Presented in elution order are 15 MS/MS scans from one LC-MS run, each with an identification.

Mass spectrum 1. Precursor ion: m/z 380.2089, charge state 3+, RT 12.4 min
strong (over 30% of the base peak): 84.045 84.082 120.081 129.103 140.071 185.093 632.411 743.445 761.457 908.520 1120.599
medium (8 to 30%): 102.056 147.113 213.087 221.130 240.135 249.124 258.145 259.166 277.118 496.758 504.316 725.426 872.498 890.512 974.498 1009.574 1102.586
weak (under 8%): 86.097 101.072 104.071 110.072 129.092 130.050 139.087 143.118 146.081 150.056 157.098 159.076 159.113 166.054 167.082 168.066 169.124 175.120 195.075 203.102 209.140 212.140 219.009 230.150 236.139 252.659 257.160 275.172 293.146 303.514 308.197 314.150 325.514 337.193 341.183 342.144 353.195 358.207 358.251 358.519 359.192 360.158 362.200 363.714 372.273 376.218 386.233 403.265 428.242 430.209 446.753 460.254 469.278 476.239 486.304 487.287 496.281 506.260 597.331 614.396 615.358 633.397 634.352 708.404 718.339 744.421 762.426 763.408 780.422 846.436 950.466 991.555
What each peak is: 147.113: y1+ +K | 275.172: y2+ +Q | 403.265: y3+ +K | 504.316: y4+ +T | 252.659: y4++ | 632.411: y5+ +K | 761.457: y6+ +E | 908.520: y7+ +F | 303.514: y7+++ | 1009.574: y8+ +T | 337.193: y8+++ | 496.758: b8++ | 129.103: y1-H2O+ | 257.160: y2-H2O+ | 258.145: y2-NH3+ | 486.304: y4-H2O+ | 487.287: y4-NH3+ | 614.396: y5-H2O+ | 308.197: y5-NH3++ | 743.445: y6-H2O+ | 744.421: y6-NH3+ | 890.512: y7-H2O+ | 991.555: y8-H2O+ | 496.281: y8-H2O++ | 213.087: b2-H2O+ | 360.158: b3-H2O+ | 718.339: b6-H2O+ | 846.436: b7-H2O+ | 974.498: b8-H2O+ | 102.056: a1+ | 203.102: a2+ | 212.140: int. KT-H2O | 221.130: int. TF-CO | 230.150: int. KT | 249.124: int. TF | 277.118: int. FE | 341.183: int. EKT-H2O | 358.207: int. TKQ | 359.192: int. EKT | 506.260: int. TFEK | 84.045: immonium E-H2O | 84.082: immonium K-NH3 | 101.072: immonium Q | 120.081: immonium F
Peptide: ETFEKTKQK
Certainty: 99%
Theoretical neutral mass: 1137.6030 Da; Protein's organism: Homo sapiens; Measured neutral mass: 1137.605 Da

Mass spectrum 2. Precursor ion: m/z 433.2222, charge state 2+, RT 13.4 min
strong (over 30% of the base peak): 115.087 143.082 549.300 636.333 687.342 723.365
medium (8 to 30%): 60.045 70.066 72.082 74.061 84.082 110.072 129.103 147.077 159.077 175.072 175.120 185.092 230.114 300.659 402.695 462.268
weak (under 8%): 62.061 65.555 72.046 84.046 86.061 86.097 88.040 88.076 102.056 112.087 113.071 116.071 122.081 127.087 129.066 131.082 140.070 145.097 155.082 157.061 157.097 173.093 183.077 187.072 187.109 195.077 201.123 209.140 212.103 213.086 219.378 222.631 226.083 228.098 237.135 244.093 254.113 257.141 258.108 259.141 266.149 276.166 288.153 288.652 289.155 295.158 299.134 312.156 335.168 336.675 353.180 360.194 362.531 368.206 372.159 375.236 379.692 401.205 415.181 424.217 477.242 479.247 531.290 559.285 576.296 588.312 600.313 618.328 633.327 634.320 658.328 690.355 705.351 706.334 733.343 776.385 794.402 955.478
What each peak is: 175.120: y1+ +R | 276.166: y2+ +T | 375.236: y3+ +V | 462.268: y4+ +S | 549.300: y5+ +S | 636.333: y6+ +S | 723.365: y7+ +S | 794.402: y8+ +A | 143.082: b2+ +AA | 230.114: b3+ +S | 259.141: y2-NH3+ | 222.631: y4-H2O++ | 531.290: y5-H2O+ | 266.149: y5-H2O++ | 618.328: y6-H2O+ | 705.351: y7-H2O+ | 706.334: y7-NH3+ | 353.180: y7-H2O++ | 776.385: y8-H2O+ | 212.103: b3-H2O+ | 299.134: b4-H2O+ | 115.087: a2+ | 424.217: parent-H2O++ | 131.082: int. AS-CO | 147.077: int. SS-CO | 157.061: int. SS-H2O | 159.077: int. AS | 175.072: int. SS | 187.109: int. SV | 201.123: int. VT | 60.045: immonium S | 72.082: immonium V | 74.061: immonium T | 112.087: immonium R-NH3
Peptide: AASSSSVTR
Certainty: 99%
Theoretical neutral mass: 864.4301 Da; Protein's organism: Homo sapiens; Measured neutral mass: 864.430 Da

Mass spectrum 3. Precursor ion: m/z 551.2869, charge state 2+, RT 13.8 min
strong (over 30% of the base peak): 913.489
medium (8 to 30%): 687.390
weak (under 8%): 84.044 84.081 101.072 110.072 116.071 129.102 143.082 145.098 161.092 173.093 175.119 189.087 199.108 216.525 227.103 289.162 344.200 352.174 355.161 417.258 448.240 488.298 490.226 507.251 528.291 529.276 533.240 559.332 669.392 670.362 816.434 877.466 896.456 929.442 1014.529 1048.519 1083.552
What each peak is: 175.119: y1+ +R | 289.162: y2+ +N | 417.258: y3+ +K | 488.298: y4+ +A | 559.332: y5+ +A | 687.390: y6+ +Q | 344.200: y6++ | 816.434: y7+ +E | 913.489: y8+ +P | 1014.529: y9+ +T | 189.087: b2+ +ST | 670.362: y6-NH3+ | 896.456: y8-NH3+ | 448.240: y8-H2O++ | 161.092: a2+ | 143.082: int. AA | 199.108: int. TP | 227.103: int. PE | 355.161: int. PEQ | 84.044: immonium E-H2O | 84.081: immonium K-NH3 | 101.072: immonium Q
Peptide: STPEQAAKNR
Certainty: 99%
Theoretical neutral mass: 1100.5574 Da; Protein's organism: Homo sapiens; Measured neutral mass: 1100.559 Da

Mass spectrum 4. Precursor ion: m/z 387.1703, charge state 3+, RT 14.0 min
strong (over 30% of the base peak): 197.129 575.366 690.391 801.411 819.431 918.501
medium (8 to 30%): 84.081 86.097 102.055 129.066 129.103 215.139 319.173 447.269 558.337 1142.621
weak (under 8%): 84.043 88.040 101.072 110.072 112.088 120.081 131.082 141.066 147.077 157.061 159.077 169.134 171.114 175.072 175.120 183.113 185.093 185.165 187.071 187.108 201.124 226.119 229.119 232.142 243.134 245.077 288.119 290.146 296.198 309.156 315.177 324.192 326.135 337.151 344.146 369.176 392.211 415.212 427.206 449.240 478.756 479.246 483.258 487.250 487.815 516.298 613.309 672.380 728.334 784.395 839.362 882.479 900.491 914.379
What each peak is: 175.120: y1+ +R | 290.146: y2+ +D | 427.206: y3+ +H | 613.309: y5+ +SV | 728.334: y6+ +D | 175.072: b2+ +SS | 839.362: y7-H2O+ | 157.061: b2-H2O+ | 147.077: a2+ | 84.043: immonium E-H2O | 88.040: immonium D | 102.055: immonium E | 110.072: immonium H | 112.088: immonium R-NH3
Peptide: SSAGEDSVHDR
Certainty: 90%
Theoretical neutral mass: 1158.4901 Da; Protein's organism: Homo sapiens; Measured neutral mass: 1158.489 Da
Likely co-fragmented peptide: EIVEDKKSGR/3 at m/z 387.55, with 232.142: y2+ | 243.134: b2+ | 319.173: y3+ | 447.269: y4+ | 575.366: y5+ | 690.391: y6+ | 819.431: y7+ | 918.501: y8+

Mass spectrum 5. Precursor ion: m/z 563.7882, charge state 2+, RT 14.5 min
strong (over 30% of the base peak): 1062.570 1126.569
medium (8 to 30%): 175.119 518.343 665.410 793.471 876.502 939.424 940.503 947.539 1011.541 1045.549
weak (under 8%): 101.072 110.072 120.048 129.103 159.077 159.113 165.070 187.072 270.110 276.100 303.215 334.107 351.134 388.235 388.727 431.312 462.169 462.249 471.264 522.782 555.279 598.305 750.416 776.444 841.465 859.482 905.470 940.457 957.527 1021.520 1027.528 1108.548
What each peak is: 175.119: y1+ +R | 303.215: y2+ +K | 431.312: y3+ +K | 518.343: y4+ +S | 665.410: y5+ +F | 793.471: y6+ +Q | 940.503: y7+ +M(ox) | 1011.541: y8+ +A | 187.072: b2+ +DA | 334.107: b3+ +M(ox) | 462.169: b4+ +Q | 776.444: y6-NH3+ | 388.235: y6-H2O++ | 388.727: y6-NH3++ | 876.502: y7-CH4SO+ | 462.249: y7-NH3++ | 947.539: y8-CH4SO+ | 270.110: b3-CH4SO+ | 159.077: a2+ | 555.279: parent-NH3++ | 1126.569: parent+ | 101.072: immonium Q
Peptide: DAM(ox)QFSKKR
Certainty: 99%
Theoretical neutral mass: 1125.5601 Da; Protein's organism: Homo sapiens; Measured neutral mass: 1125.562 Da

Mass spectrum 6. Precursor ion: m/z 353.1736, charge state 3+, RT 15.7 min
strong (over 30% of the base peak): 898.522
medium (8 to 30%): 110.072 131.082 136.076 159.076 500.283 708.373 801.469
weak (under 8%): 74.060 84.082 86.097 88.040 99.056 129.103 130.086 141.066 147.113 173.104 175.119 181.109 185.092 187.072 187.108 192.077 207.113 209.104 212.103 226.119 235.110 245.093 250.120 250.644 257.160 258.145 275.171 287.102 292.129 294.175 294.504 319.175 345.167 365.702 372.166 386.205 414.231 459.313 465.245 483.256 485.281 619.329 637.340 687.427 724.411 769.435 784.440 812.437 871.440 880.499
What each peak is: 147.113: y1+ +K | 74.060: y1++ | 275.171: y2+ +Q | 500.283: y4+ +PQ | 250.644: y4++ | 637.340: y5+ +H | 319.175: y5++ | 708.373: y6+ +A | 871.440: y7+ +Y | 187.072: b2+ +DA | 129.103: y1-H2O+ | 130.086: y1-NH3+ | 257.160: y2-H2O+ | 258.145: y2-NH3+ | 386.205: y3-NH3+ | 483.256: y4-NH3+ | 88.040: a1+ | 159.076: a2+ | 372.166: int. YAH | 84.082: immonium K-NH3 | 110.072: immonium H | 136.076: immonium Y
Peptide: DAYAHPQQK
Certainty: 99%
Theoretical neutral mass: 1056.4989 Da; Protein's organism: Homo sapiens; Measured neutral mass: 1056.499 Da

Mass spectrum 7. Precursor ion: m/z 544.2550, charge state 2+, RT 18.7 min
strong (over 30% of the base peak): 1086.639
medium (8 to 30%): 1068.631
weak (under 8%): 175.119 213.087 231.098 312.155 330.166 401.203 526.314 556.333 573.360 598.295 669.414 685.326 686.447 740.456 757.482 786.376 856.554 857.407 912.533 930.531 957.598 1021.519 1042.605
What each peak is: 175.119: y1+ +R | 598.295: y5+ | 685.326: y6+ +S | 786.376: y7+ +T | 857.407: y8+ +A | 231.098: b2+ +ET | 213.087: b2-H2O+
Peptide: ETATSPDNPR
Certainty: 90%
Theoretical neutral mass: 1086.4942 Da; Protein's organism: Homo sapiens; Measured neutral mass: 1086.495 Da
Likely co-fragmented peptide: ETVAIGGKRR/2 at m/z 543.82, with 330.166: b3+ | 401.203: b4+ | 573.360: y5+ | 686.447: y6+ | 757.482: y7+ | 856.554: y8+ | 912.533: b9+ | 957.598: y9+

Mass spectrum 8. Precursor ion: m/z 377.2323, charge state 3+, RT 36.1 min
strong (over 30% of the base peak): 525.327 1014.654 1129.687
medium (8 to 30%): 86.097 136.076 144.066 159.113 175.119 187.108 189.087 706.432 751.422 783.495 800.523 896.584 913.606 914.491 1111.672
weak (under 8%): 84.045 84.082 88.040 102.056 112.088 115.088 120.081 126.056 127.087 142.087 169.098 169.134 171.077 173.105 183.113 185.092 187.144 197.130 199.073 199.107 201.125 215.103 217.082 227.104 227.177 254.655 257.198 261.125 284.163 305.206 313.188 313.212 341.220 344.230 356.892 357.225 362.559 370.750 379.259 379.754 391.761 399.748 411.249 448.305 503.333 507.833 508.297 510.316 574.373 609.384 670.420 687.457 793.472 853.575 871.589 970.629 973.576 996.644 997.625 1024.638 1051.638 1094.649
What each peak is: 175.119: y1+ +R | 800.523: y6+ | 913.606: y7+ +I | 305.206: y7+++ | 1014.654: y8+ +T | 507.833: y8++ | 217.082: b2+ +DT | 313.212: y2-H2O+ | 783.495: y6-NH3+ | 391.761: y6-H2O++ | 896.584: y7-NH3+ | 448.305: y7-H2O++ | 996.644: y8-H2O+ | 997.625: y8-NH3+ | 199.073: b2-H2O+ | 88.040: a1+ | 189.087: a2+ | 1129.687: parent+ | 357.225: int. RVT | 86.097: immonium L/I | 112.088: immonium R-NH3
Peptide: DTILRVTRR
Certainty: 90%
Theoretical neutral mass: 1128.6727 Da; Protein's organism: Homo sapiens; Measured neutral mass: 1128.675 Da

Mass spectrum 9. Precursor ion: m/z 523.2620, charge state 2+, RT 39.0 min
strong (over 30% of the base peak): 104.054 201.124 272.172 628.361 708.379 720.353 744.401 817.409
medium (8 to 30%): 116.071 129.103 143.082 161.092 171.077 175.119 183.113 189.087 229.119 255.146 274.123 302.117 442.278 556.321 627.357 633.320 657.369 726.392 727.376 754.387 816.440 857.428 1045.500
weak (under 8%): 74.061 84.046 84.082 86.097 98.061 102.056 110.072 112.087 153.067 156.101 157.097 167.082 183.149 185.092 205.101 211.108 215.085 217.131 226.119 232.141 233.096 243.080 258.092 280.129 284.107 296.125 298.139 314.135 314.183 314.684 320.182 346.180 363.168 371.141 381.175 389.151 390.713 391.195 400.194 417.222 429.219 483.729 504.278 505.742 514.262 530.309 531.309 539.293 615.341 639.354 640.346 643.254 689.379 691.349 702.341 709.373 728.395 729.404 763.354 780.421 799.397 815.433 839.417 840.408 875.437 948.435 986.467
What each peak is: 175.119: y1+ +R | 391.195: y3+ +SE | 504.278: y4+ +L | 633.320: y5+ +E | 720.353: y6+ +S | 817.409: y7+ +P | 229.119: b2+ +EV | 702.341: y6-H2O+ | 799.397: y7-H2O+ | 211.108: b2-H2O+ | 102.056: a1+ | 201.124: a2+ | 514.262: parent-H2O++ | 296.125: int. PSE-H2O | 314.135: int. PSE | 84.046: immonium E-H2O | 86.097: immonium L/I | 112.087: immonium R-NH3
Peptide: EVPSELSER
Certainty: 99%
Theoretical neutral mass: 1044.5088 Da; Protein's organism: Homo sapiens; Measured neutral mass: 1044.509 Da

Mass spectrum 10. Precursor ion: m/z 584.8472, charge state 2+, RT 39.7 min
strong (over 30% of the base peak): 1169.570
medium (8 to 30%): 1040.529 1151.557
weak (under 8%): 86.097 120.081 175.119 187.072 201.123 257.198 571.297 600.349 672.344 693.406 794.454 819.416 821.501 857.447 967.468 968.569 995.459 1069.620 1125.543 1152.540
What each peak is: 175.119: y1+ +R | 693.406: y5+ | 821.501: y6+ +K | 968.569: y7+ +F | 1069.620: y8+ +T | 201.123: b2+ +VT | 86.097: immonium L/I | 120.081: immonium F
Peptide: VTFKNYIKR
Certainty: 90%
Theoretical neutral mass: 1167.6764 Da; Protein's organism: Homo sapiens; Measured neutral mass: 1167.680 Da

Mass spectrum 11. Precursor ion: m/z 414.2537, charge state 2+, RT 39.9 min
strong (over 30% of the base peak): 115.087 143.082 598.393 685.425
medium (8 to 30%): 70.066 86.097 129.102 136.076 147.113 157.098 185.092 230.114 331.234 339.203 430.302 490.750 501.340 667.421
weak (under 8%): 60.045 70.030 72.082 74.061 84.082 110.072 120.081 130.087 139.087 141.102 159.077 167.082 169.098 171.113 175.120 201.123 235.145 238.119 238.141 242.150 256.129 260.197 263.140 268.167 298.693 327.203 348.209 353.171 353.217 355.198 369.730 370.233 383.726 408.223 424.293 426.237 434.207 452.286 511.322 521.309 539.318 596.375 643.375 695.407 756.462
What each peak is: 147.113: y1+ +K | 260.197: y2+ +L | 331.234: y3+ +A | 430.302: y4+ +V | 501.340: y5+ +A | 598.393: y6+ +P | 685.425: y7+ +S | 756.462: y8+ +A | 143.082: b2+ +AA | 230.114: b3+ +S | 129.102: y1-H2O+ | 130.087: y1-NH3+ | 667.421: y7-H2O+ | 369.730: y8-H2O++ | 115.087: a2+ | 141.102: int. PA-CO | 157.098: int. SP-CO | 159.077: int. AS | 167.082: int. SP-H2O | 169.098: int. PA | 171.113: int. AV | 185.092: int. SP | 238.119: int. ASP-H2O | 242.150: int. AVA | 256.129: int. ASP | 268.167: int. PAV | 339.203: int. PAVA | 355.198: int. SPAV | 452.286: int. PAVAL | 60.045: immonium S | 70.066: immonium P | 72.082: immonium V | 84.082: immonium K-NH3 | 86.097: immonium L/I
Peptide: AASPAVALK
Certainty: 99%
Theoretical neutral mass: 826.4913 Da; Protein's organism: Homo sapiens; Measured neutral mass: 826.493 Da

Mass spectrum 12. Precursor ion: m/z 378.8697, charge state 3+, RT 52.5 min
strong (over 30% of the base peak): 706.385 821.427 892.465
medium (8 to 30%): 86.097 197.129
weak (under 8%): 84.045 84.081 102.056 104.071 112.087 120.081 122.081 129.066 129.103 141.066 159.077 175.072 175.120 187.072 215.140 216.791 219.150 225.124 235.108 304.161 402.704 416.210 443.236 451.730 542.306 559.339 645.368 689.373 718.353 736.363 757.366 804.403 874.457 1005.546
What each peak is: 175.120: y1+ +R | 304.161: y2+ +E | 559.339: y4+ +VR | 821.427: y6+ +DF | 892.465: y7+ +A | 1005.546: y8+ +L | 443.236: y3-NH3+ | 542.306: y4-NH3+ | 689.373: y5-NH3+ | 804.403: y6-NH3+ | 402.704: y6-NH3++ | 874.457: y7-H2O+ | 225.124: b2-H2O+ | 102.056: a1+ | 215.140: a2+ | 159.077: int. AD-CO | 187.072: int. AD | 84.045: immonium E-H2O | 86.097: immonium L/I | 112.087: immonium R-NH3 | 120.081: immonium F
Peptide: ELADFVRER
Certainty: 99%
Theoretical neutral mass: 1133.5829 Da; Protein's organism: Homo sapiens; Measured neutral mass: 1133.587 Da

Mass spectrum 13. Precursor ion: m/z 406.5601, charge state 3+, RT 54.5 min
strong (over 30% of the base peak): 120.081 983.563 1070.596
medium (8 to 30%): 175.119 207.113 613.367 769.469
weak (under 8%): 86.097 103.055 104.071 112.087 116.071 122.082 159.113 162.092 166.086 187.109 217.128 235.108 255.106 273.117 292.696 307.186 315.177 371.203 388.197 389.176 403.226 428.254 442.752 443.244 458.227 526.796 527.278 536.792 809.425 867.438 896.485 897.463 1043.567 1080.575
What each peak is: 175.119: y1+ +R | 403.226: y3+ +ID | 613.367: y5+ +PI | 307.186: y5++ | 769.469: y6+ +R | 442.752: y7++ +D | 983.563: y8+ +V | 1070.596: y9+ +S | 235.108: b2+ +FS | 273.117: y2-NH3+ | 526.796: y9-H2O++ | 207.113: a2+ | 159.113: int. SV-CO | 187.109: int. SV | 371.203: int. VDR | 86.097: immonium L/I | 112.087: immonium R-NH3 | 120.081: immonium F
Peptide: FSVDRPIIDR
Certainty: 99%
Theoretical neutral mass: 1216.6564 Da; Protein's organism: Homo sapiens; Measured neutral mass: 1216.658 Da

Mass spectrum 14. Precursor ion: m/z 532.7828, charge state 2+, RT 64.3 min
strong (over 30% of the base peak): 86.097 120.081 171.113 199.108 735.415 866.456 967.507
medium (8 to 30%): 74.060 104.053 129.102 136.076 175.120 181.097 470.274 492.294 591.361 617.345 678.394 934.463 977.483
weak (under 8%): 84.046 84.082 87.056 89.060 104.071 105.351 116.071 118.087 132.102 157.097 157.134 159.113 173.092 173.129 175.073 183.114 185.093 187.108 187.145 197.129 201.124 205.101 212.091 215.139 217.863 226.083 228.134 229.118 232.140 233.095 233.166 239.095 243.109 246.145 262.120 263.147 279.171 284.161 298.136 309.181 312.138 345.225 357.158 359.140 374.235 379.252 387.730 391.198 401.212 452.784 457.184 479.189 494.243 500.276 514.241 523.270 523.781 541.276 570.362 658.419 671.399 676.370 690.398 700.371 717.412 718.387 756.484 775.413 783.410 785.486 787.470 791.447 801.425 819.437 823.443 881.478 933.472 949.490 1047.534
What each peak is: 175.120: y1+ +R | 232.140: y2+ +G | 345.225: y3+ +I | 492.294: y4+ +F | 591.361: y5+ +V | 678.394: y6+ +S | 735.415: y7+ +G | 866.456: y8+ +M | 967.507: y9+ +T | 199.108: b2+ +PT | 717.412: y7-H2O+ | 718.387: y7-NH3+ | 949.490: y9-H2O+ | 181.097: b2-H2O+ | 312.138: b3-H2O+ | 171.113: a2+ | 523.781: parent-H2O++ | 159.113: int. SV-CO | 187.108: int. SV | 205.101: int. TM-CO | 233.095: int. TM | 391.198: int. GSVF | 74.060: immonium T | 86.097: immonium L/I | 104.053: immonium M | 120.081: immonium F
Peptide: PTMGSVFIGR
Certainty: 99%
Theoretical neutral mass: 1063.5485 Da; Protein's organism: Homo sapiens; Measured neutral mass: 1063.551 Da

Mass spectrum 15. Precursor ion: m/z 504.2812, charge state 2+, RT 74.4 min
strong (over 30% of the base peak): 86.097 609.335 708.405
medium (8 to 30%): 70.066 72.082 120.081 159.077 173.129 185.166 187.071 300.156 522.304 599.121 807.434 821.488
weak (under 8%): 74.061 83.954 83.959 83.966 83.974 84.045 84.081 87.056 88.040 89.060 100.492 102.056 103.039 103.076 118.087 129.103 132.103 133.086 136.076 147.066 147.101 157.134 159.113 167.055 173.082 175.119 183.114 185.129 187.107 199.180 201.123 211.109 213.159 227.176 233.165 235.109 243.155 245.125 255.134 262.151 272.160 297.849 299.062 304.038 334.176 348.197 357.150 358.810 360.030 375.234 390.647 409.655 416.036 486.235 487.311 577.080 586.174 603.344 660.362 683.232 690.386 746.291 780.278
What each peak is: 175.119: y1+ +R | 262.151: y2+ +S | 375.234: y3+ +I | 522.304: y4+ +F | 609.335: y5+ +S | 708.405: y6+ +V | 821.488: y7+ +I | 187.071: b2+ +DA | 300.156: b3+ +I | 245.125: y2-NH3+ | 88.040: a1+ | 159.077: a2+ | 272.160: a3+ | 157.134: int. AI-CO | 159.113: int. VS-CO | 173.129: int. IS-CO | 183.114: int. IS-H2O | 185.129: int. AI | 185.166: int. IV-CO | 187.107: int. VS | 201.123: int. IS | 213.159: int. IV | 235.109: int. SF | 334.176: int. VSF | 72.082: immonium V | 86.097: immonium L/I | 120.081: immonium F
Peptide: DAIVSFISR
Certainty: 99%
Theoretical neutral mass: 1006.5447 Da; Protein's organism: Homo sapiens; Measured neutral mass: 1006.548 Da

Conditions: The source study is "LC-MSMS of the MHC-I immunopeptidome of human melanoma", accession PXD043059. Sample source (organism): Homo sapiens. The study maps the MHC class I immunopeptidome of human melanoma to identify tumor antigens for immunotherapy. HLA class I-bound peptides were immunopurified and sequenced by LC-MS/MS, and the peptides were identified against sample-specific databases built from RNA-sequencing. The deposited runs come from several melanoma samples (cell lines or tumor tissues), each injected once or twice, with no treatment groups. Sample details: extract: MHC class I immunoprecipitated peptides. No protease was used to prepare these peptides. Mass spectrometer: orbitrap.